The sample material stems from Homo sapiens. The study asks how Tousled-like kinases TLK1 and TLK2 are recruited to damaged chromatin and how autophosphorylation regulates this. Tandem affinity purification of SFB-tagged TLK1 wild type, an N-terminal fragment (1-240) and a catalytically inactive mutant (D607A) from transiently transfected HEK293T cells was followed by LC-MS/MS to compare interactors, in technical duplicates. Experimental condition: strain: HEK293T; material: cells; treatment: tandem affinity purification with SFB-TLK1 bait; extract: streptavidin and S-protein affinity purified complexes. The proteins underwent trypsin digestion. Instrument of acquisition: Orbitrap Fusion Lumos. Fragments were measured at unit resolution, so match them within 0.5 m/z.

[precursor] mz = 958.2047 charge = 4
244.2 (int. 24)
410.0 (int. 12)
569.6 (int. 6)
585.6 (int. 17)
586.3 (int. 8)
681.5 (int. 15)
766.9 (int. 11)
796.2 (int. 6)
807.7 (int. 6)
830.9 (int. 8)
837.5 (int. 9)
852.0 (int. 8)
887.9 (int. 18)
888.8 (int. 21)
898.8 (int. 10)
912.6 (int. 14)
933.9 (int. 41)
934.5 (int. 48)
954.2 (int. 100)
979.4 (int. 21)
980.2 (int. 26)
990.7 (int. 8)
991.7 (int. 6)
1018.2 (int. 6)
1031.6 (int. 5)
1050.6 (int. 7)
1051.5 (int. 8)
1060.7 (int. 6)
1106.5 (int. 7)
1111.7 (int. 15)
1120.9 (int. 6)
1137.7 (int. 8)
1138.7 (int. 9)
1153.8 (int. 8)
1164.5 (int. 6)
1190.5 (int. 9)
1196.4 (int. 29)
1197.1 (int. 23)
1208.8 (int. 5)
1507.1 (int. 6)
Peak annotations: 244.2 y2; 410.0 y7^2+ or b7^2+; 569.6 y10^2+; 681.5 y6; 796.2 y15^2+; 887.9 y17^2+; 933.9 prec-H3PO4^4+; 990.7 y9; 991.7 y9 13C; 1137.7 y10; 1164.5 y22^2+; 1208.8 y11
Top hit: S(+79.97)PQNSHSHSTPSSSVRPNSPSPTALAFGDHPIVQPK picked at isotope +1
Estimated probability: 0.25
Other candidates: SPQNSHSHST(+79.97)PSSSVRPNSPSPTALAFGDHPIVQPK picked at isotope +1, probability 0.15; SPQNSHSHSTPSSSVRPNS(+79.97)PSPTALAFGDHPIVQPK picked at isotope +1, probability 0.15; SPQNSHSHSTPSSS(+79.97)VRPNSPSPTALAFGDHPIVQPK picked at isotope +1, probability 0.05
The fragments leave the site open.
Neutral mass: 3828.790 Da (M+1 peak)